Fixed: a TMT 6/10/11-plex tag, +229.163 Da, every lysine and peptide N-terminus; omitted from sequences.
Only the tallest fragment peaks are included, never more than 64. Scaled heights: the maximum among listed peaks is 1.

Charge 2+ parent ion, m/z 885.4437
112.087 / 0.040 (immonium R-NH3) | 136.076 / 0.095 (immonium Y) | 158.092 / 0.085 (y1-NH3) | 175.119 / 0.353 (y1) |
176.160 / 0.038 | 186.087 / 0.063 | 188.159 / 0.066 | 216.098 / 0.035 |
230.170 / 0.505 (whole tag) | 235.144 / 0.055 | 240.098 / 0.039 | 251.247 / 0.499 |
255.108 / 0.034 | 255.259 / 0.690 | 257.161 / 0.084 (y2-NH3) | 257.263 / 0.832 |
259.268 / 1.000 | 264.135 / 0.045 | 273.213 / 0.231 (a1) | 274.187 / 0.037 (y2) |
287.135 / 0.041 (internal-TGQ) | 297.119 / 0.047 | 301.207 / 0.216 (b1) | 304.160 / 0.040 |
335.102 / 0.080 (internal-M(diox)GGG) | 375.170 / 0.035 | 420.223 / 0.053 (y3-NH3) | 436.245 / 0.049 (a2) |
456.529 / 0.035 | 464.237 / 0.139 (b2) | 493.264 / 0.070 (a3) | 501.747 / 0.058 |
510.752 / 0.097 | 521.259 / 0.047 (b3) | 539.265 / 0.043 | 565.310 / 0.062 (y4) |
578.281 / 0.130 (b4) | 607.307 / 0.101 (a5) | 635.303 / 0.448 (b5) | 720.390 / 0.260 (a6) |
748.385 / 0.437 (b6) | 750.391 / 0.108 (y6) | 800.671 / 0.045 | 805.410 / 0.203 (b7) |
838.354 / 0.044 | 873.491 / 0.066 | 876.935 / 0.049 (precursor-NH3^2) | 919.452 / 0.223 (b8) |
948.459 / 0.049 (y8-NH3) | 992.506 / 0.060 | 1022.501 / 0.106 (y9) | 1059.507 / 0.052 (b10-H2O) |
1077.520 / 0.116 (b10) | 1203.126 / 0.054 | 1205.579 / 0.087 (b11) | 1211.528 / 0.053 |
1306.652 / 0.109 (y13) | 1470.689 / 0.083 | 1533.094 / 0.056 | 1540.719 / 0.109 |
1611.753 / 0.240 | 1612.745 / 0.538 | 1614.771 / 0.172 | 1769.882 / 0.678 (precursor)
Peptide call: AM(diox)GGGIGNTGQQYVR [90%]
Calculated monoisotopic mass: 1768.8729 Da | Precursor mass error: -0.0 ppm | Matched intensity: 50% | Cleavages seen: 13 of 14 | Protein: Dehydrin (KIW84_011009, A0A9D4YMF5) | Protein positions: 243-257 | Organism: Pisum sativum | Measured neutral mass: 1768.873 Da | Residues whose order the peaks leave open: Q12-Y13

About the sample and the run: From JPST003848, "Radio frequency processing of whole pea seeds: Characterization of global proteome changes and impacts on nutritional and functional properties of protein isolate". Source species: Lathyrus oleraceus subsp. oleraceus. Experimental condition: material: seed protein isolate. The peptides come from proteins digested with trypsin. Acquired on Q Exactive.